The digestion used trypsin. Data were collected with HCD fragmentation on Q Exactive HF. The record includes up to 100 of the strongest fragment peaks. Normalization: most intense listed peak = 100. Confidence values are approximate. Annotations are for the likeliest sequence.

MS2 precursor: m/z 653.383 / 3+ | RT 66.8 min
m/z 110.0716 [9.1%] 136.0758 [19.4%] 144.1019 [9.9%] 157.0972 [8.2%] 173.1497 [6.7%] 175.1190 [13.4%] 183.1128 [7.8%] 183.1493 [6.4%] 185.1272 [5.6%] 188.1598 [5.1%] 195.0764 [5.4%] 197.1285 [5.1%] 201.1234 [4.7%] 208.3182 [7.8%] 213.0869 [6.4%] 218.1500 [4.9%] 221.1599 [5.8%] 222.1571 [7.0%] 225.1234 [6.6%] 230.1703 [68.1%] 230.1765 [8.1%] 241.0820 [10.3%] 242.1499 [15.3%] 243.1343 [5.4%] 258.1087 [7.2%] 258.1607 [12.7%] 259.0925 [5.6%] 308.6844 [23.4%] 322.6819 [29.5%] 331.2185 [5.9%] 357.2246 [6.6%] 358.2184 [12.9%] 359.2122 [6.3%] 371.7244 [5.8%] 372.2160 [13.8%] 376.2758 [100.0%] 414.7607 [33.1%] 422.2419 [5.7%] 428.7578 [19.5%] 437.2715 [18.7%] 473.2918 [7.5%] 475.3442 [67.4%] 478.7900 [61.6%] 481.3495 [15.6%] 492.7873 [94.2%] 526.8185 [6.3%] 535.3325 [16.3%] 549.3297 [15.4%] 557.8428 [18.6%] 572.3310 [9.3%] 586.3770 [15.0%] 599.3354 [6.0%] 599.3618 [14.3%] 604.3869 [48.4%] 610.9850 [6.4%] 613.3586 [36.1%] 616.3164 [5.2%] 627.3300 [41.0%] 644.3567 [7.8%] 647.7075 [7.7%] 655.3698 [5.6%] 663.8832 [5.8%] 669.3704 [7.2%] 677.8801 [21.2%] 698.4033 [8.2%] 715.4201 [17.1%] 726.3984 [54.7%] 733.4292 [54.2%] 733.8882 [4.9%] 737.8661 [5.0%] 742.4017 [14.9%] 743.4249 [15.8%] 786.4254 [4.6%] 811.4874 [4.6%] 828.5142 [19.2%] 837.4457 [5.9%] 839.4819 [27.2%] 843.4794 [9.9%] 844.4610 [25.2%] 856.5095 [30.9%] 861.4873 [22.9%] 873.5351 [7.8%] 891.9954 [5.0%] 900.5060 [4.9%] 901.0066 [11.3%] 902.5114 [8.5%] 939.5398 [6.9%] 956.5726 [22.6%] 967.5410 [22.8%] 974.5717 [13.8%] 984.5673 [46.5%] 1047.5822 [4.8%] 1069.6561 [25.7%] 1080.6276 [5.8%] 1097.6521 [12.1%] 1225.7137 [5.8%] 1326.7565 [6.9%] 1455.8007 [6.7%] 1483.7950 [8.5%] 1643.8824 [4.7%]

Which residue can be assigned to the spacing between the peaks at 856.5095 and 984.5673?
Between the peaks lies a gap of 128.0578, matching glutamine (Q), for which the residue mass is 128.0586.

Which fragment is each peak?
376.2758: y1 +K(tmt); 475.3442: y2 +V; 604.3869: y3 +E; 733.4292: y4 +E; 861.4873: y5 +Q; 974.5717: y6 +L; 359.2122: b1 +(tmt)-E; 258.1607: b2^2 +R; 644.3567: b3 +E; 322.6819: b3^2; 743.4249: b4 +V; 372.2160: b4^2; 856.5095: b5 +L; 428.7578: b5^2; 984.5673: b6 +Q; 492.7873: b6^2; 1097.6521: b7 +L; 549.3297: b7^2; 1225.7137: b8 +Q; 613.3586: b8^2; 677.8801: b9^2 +E; 1483.7950: b10 +E; 742.4017: b10^2; 586.3770: y3-18; 715.4201: y4-18; 843.4794: y5-18; 844.4610: y5-17; 422.2419: y5-18^2; 599.3618: y8-18^2; 627.3300: b3-17; 726.3984: b4-17; 839.4819: b5-17; 967.5410: b6-17; 1080.6276: b7-17; 669.3704: b9-17^2; 733.8882: b10-17^2; 331.2185: a1; 828.5142: a5; 956.5726: a6; 1069.6561: a7; 1455.8007: a10; 647.7075: precursor-17^3; 241.0820: internal EE-18; 242.1499: internal LQ; 258.1087: internal QE; 259.0925: internal EE; 230.1703: whole tag

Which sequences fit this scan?
(tmt)-EREVLQLQEEVK(tmt)
Conf.: secure, 99%

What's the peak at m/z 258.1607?
Peak at m/z 258.1607, assigned b2^2: the first 2 residues (ER), charge 2+.

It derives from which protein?
Small ribosomal subunit protein mS26 (MRPS26, Q9BYN8), residues 154 to 165.

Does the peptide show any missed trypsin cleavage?
1, C-terminal to R2.